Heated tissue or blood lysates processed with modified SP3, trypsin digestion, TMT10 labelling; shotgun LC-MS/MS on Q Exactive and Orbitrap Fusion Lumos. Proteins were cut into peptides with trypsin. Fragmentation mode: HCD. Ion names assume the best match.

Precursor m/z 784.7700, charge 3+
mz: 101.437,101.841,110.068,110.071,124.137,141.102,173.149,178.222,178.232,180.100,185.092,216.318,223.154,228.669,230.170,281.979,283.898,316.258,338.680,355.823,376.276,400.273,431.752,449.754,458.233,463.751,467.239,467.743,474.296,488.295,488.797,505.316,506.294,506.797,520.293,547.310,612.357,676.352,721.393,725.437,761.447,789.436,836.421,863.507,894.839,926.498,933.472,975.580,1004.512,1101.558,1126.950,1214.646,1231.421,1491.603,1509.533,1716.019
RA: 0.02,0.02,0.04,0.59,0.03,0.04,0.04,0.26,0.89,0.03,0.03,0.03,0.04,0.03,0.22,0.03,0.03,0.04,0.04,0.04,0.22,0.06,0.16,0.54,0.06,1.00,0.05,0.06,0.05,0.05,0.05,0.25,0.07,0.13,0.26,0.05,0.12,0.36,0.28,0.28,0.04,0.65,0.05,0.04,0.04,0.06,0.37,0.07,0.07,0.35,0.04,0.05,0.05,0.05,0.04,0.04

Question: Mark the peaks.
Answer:
| m/z | ion |
|---|---|
| 110.071 | H immonium |
| 230.170 | intact tag |
| 376.276 | y_1 |
| 400.273 | b_2 |
| 458.233 | y_6-H2O++ |
| 463.751 | b_6++ |
| 467.239 | y_6++ |
| 488.295 | y_2-NH3 |
| 505.316 | y_2 |
| 520.293 | b_7++ |
| 547.310 | b_3 |
| 612.357 | b_4-CH4SO |
| 676.352 | b_4 |
| 721.393 | y_4 |
| 725.437 | b_5-CH4SO |
| 789.436 | b_5 |
| 836.421 | y_5 |
| 926.498 | b_6 |
| 933.472 | y_6 |
| 975.580 | b_7-CH4SO |
| 1004.512 | y_7 |
| 1101.558 | y_8 |
| 1214.646 | y_9 |

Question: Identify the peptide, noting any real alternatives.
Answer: (tmt)-GLM(ox)ELHLVLPAPDTDEK(tmt) (confidence 99%)

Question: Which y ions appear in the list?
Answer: y1, y2, y4, y5, y6, y7, y8 and y9.